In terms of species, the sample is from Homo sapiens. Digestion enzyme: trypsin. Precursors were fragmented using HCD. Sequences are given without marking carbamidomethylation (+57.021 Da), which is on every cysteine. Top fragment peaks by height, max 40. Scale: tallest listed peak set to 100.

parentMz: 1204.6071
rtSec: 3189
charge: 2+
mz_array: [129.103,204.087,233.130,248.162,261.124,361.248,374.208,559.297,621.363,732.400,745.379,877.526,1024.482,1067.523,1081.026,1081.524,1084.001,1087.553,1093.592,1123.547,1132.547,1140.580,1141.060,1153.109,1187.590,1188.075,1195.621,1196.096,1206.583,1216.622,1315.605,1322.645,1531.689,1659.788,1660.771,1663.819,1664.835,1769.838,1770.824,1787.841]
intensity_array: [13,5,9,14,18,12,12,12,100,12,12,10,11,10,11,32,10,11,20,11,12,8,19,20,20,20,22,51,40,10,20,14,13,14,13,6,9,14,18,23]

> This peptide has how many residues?
It has 20 residues.

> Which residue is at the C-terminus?
The residue is lysine (K).

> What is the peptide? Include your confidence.
KLGEMWNNLNDSEKQPYITK [0.99]

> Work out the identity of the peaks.
129.103,y1-H2O
233.130,internal PY-CO
248.162,y2
261.124,internal PY
361.248,y3
374.208,internal PYI
559.297,b5
621.363,y5
732.400,y6-NH3
745.379,b6
877.526,y7
1024.482,b17++
1081.026,b18++
1084.001,y18++
1093.592,y9
1196.096,precursor-NH3++
1315.605,b11
1322.645,y11
1531.689,b13
1659.788,b14
1663.819,y14
1664.835,y14 13C
1769.838,b15-H2O
1770.824,b15-NH3
1787.841,b15

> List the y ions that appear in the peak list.
y2, y3, y5, y7, y9, y11, y14 and y18.